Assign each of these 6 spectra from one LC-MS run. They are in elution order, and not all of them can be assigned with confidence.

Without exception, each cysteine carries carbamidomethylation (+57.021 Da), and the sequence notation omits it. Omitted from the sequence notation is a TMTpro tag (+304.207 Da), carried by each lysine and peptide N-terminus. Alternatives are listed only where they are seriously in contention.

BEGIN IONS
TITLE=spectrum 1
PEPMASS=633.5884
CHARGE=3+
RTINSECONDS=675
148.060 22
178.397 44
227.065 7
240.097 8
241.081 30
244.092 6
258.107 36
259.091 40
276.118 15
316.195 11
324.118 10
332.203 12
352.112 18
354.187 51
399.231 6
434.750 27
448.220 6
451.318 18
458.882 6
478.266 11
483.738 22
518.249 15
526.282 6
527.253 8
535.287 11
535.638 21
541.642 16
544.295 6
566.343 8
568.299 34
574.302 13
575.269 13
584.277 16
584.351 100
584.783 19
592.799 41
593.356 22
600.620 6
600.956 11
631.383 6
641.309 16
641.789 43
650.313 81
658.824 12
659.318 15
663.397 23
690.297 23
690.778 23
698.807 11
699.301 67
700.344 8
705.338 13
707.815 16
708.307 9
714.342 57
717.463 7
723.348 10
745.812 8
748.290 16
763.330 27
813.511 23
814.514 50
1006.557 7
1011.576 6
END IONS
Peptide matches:
1. SRT[Phospho]PS[Phospho]ASNDDQQE - fair
2. S[Phospho]RTPS[Phospho]ASNDDQQE - speculative
The peaks do not settle the modification site.
Marked peaks (first sequence): [(148.06, "y1"), (258.11, "y2-H2O"), (259.09, "y2-NH3"), (276.12, "y2"), (316.20, "b3-H3PO4^2"), (448.22, "b5-H3PO4^2"), (483.74, "b6-H3PO4^2"), (527.25, "b7-H3PO4^2"), (584.28, "b8-H3PO4^2"), (584.78, "b8-H3PO4^2 iso1"), (631.38, "b3-H3PO4"), (641.79, "b9-H3PO4^2"), (690.78, "b9^2"), (699.30, "b10-H3PO4^2"), (748.29, "b10^2"), (763.33, "b11-H3PO4^2")]

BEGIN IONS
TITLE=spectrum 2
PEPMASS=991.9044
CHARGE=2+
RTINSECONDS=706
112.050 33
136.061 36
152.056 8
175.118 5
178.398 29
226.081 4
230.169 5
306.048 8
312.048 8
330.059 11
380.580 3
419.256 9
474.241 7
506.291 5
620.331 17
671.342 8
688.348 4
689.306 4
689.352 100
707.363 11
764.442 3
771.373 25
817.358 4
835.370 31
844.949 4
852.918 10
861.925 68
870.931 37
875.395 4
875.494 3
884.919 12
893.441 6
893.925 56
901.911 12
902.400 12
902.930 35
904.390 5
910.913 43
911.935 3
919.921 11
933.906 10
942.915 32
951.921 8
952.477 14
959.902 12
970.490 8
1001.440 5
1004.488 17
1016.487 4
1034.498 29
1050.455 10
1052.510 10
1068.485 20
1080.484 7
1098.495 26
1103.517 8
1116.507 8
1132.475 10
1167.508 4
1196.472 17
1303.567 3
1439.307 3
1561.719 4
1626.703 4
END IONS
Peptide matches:
1. NSNS[Phospho]PPS[Phospho]PSSM[Oxidation]NQR - good
Elemental formula: C66[13C]7H122N22[15N]2O34P2S
Matched intensity: 32%
Order not shown by the fragments: P5-S7, P8-Q13
Marked peaks: [(175.12, "y1"), (419.26, "b1"), (506.29, "b2"), (620.33, "b3"), (689.35, "b4-H3PO4"), (771.37, "y7-CH4SO"), (817.36, "y7-H2O"), (835.37, "y7"), (904.39, "y8-H3PO4"), (942.92, "prec-H3PO4^2"), (959.90, "prec-CH4SO^2"), (1001.44, "y9-H3PO4"), (1050.46, "b7-H3PO4"), (1098.50, "y10-H3PO4"), (1132.48, "y10-CH4SO"), (1196.47, "y10")]

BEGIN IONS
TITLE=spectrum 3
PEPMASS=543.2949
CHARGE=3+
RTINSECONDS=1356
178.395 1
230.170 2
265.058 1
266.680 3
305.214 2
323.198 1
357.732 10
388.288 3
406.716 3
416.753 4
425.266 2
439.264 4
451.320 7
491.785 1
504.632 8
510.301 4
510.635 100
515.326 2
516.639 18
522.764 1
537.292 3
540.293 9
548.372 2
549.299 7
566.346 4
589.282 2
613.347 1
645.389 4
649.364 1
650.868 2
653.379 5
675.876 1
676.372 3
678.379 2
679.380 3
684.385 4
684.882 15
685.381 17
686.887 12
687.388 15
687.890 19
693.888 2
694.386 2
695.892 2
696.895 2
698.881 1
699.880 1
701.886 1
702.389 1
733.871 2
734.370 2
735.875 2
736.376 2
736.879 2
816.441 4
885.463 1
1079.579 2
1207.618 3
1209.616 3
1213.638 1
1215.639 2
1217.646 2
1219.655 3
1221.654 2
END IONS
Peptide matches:
1. ARLS[Phospho]YSDK - firm
Elemental formula: C56[13C]14H117N14[15N]4O23P
Matched intensity: 45%
Order not shown by the fragments: A1-R2, L3-S4
Marked peaks: [(266.68, "b2^2"), (305.21, "tag ion"), (357.73, "b4-H3PO4^2"), (406.72, "b4^2"), (439.26, "b5-H3PO4^2"), (451.32, "y1"), (510.64, "prec-H3PO4^3"), (515.33, "b2-NH3"), (522.76, "b6-H2O^2"), (537.29, "prec-H2O^3"), (540.29, "b7-H3PO4^2"), (566.35, "y2"), (589.28, "b7^2"), (653.38, "y3"), (816.44, "y4"), (885.46, "y5-H3PO4"), (1079.58, "b7-H3PO4")]

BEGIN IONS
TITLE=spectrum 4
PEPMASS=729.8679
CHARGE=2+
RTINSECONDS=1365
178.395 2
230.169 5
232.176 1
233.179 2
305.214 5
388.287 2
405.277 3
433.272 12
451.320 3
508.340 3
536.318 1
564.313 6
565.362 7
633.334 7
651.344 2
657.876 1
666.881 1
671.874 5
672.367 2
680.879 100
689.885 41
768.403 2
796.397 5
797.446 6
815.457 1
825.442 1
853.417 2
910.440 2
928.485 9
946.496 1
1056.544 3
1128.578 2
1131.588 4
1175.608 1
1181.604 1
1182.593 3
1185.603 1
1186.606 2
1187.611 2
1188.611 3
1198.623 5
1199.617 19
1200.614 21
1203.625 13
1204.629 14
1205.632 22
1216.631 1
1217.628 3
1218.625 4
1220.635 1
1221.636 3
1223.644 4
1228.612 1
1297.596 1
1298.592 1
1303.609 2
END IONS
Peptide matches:
1. QMS[Phospho]YGGK - firm
Elemental formula: C48[13C]14H102N11[15N]4O20PS
Matched intensity: 45%
Order not shown by the fragments: S3-Y4
Marked peaks: [(305.21, "tag ion"), (405.28, "a1"), (433.27, "b1"), (451.32, "y1"), (508.34, "y2"), (536.32, "a2"), (564.31, "b2"), (565.36, "y3"), (633.33, "b3-H3PO4"), (680.88, "prec-H3PO4^2"), (796.40, "b4-H3PO4"), (797.45, "y5-H3PO4"), (853.42, "b5-H3PO4"), (910.44, "b6-H3PO4"), (928.49, "y6-H3PO4")]

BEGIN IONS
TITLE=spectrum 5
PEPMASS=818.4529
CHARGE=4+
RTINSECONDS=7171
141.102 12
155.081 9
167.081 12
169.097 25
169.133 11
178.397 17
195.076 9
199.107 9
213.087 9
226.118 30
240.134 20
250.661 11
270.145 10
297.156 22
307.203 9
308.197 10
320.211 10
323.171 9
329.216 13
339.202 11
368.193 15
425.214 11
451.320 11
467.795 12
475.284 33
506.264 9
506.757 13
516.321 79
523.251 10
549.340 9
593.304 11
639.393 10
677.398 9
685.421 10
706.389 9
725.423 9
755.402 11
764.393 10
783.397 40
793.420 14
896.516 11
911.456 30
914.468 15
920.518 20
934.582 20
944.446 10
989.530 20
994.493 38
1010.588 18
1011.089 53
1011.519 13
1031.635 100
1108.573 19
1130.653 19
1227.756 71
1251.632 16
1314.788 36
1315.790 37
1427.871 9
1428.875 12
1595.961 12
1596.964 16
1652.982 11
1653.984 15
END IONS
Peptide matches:
1. TS[Phospho]PLQTPAAPGAAAGPALSPVPPVVHLTLR - good
Elemental formula: C139[13C]7H242N37[15N]2O43P
Matched intensity: 66%
Order not shown by the fragments: T1-L4, T6-A9, P10-A14, P16-A17, P20-V21, P23-V25, H26-R30
Marked peaks: [(141.10, "int PA-CO"), (155.08, "int PG"), (169.10, "int PA"), (199.11, "int TP"), (226.12, "int APG"), (240.13, "int PAA"), (270.15, "int TPA"), (297.16, "int AAPG"), (339.20, "int PLQ"), (368.19, "int PGAAA"), (425.21, "int PGAAAG"), (467.80, "y8^2"), (475.28, "b2-H3PO4"), (516.32, "y9^2"), (639.39, "y5"), (685.42, "b4-H3PO4"), (755.40, "a4"), (783.40, "b4"), (911.46, "b5"), (934.58, "y8"), (994.49, "b6-H2O"), (1010.59, "y21^2"), (1031.64, "y9"), (1227.76, "y11"), (1251.63, "b9"), (1314.79, "y12"), (1315.79, "y12 iso1"), (1427.87, "y13"), (1428.88, "y13 iso1"), (1595.96, "y15"), (1596.96, "y15 iso1"), (1652.98, "y16"), (1653.98, "y16 iso1")]

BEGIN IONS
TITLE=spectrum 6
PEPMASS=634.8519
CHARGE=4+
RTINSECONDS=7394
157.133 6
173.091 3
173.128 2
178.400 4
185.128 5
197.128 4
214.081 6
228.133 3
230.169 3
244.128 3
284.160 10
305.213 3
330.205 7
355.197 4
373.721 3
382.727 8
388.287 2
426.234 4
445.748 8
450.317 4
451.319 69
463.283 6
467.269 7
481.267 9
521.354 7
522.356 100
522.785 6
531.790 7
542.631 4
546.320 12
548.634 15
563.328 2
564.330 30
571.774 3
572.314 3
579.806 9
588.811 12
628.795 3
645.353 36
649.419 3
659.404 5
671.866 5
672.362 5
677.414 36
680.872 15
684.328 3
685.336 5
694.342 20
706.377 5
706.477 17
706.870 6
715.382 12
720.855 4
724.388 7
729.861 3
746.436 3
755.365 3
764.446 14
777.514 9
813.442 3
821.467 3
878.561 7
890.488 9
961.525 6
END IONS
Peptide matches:
1. SATLSGS[Phospho]ATNLASLTAALAK - firm
Elemental formula: C94[13C]14H189N24[15N]4O38P
Matched intensity: 55%
Order not shown by the fragments: S1-A2, S7-L14, A17-L18
Marked peaks: [(157.13, "int LA-CO"), (173.09, "int AT"), (185.13, "int LA"), (228.13, "int NL"), (244.13, "int TAA"), (305.21, "tag ion"), (451.32, "y1"), (463.28, "b2"), (522.36, "y2"), (546.32, "b3-H2O"), (564.33, "b3"), (649.42, "a4"), (659.40, "b4-H2O"), (677.41, "b4"), (706.48, "y4"), (746.44, "b5-H2O"), (764.45, "b5"), (777.51, "y5"), (821.47, "b6"), (878.56, "y6"), (890.49, "b7-H3PO4"), (961.53, "b8-H3PO4")]

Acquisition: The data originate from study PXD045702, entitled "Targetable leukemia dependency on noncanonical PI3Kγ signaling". The sample analysed here came from Homo sapiens. Proteolytic enzyme: trypsin. The instrument in this experiment was Orbitrap Fusion Lumos; ions were fragmented by HCD.